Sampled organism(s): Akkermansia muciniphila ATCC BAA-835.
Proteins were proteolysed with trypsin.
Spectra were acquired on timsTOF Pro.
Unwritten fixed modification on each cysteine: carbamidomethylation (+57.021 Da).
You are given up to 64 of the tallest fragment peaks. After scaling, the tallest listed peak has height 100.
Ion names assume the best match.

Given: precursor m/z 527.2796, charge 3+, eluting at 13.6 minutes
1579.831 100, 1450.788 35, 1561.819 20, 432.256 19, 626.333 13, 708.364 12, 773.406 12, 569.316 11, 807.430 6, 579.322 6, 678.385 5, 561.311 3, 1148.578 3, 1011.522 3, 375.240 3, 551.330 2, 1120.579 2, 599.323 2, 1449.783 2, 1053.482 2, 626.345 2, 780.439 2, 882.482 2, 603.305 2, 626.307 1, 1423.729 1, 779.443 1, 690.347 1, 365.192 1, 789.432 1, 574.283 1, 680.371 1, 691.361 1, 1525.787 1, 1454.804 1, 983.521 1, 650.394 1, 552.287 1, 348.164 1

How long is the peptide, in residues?
14 residues long.

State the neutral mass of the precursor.
Computed: 1578.817 Da. Method: (m/z − 1.00728) × 3.

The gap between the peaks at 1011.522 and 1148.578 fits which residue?
Spacing 137.056 -> histidine (H), residue mass 137.059.

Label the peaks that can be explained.
y3 +ISR at 375.240 | y4 +G at 432.256 | y5 +H at 569.316 | y6 +G at 626.333 | y7 +F at 773.406 | y11 2+ at 599.323 | y13 +PR at 1450.788 | b5 at 579.322 | b6 +E at 708.364 | b7 +V at 807.430 | b9 +FG at 1011.522 | b10 +H at 1148.578 | b11 2+ +G at 603.305 | y5-NH3 at 552.287 | b3-H2O at 365.192 | b5-H2O at 561.311 | b6-H2O at 690.347 | b7-H2O at 789.432 | a5 at 551.330 | a6 at 680.371 | a7 at 779.443 | a9 at 983.521 | a10 at 1120.579 | precursor at 1579.831

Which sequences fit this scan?
EPRPVEVFGHGISR (prob. 99%)